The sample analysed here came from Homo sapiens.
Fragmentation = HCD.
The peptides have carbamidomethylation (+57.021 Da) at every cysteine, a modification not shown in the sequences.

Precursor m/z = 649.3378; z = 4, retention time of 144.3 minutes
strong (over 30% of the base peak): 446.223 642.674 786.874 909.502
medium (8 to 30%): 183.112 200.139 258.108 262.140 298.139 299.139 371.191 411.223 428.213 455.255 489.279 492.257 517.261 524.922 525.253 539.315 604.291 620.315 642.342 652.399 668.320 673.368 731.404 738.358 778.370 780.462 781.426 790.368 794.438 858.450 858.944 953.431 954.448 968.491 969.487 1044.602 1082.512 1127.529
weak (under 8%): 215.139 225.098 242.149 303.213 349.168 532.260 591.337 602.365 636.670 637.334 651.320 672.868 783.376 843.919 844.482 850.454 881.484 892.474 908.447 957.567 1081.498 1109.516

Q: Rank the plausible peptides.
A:
1) KLPAELQELPGLSHQYWSAPSDK, confident

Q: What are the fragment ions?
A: 225.098 int SH; 242.149 int LQ; 258.108 int QE; 262.140 y2; 298.139 int PAE; 349.168 y3; 371.191 int ELQ; 411.223 int LPAE; 428.213 y4-H2O; 446.223 y4; 455.255 b8^2; 492.257 int PGLSH; 517.261 y5; 524.922 y14^3; 525.253 y14^3 isotope; 539.315 b5; 604.291 y6; 620.315 int PGLSHQ; 652.399 b6; 668.320 int PAELQE; 738.358 y13^2; 778.370 y14-NH3^2; 780.462 b7; 786.874 y14^2; 790.368 y7; 892.474 b8-NH3; 909.502 b8; 953.431 y8; 1081.498 y9
Looks chimeric with: QVEELYHSLLELGEKR (3+, m/z 648.35): 303.213 y2; 489.279 y4; 602.365 y5; 731.404 y6; 844.482 y7; 957.567 y8; 1044.602 y9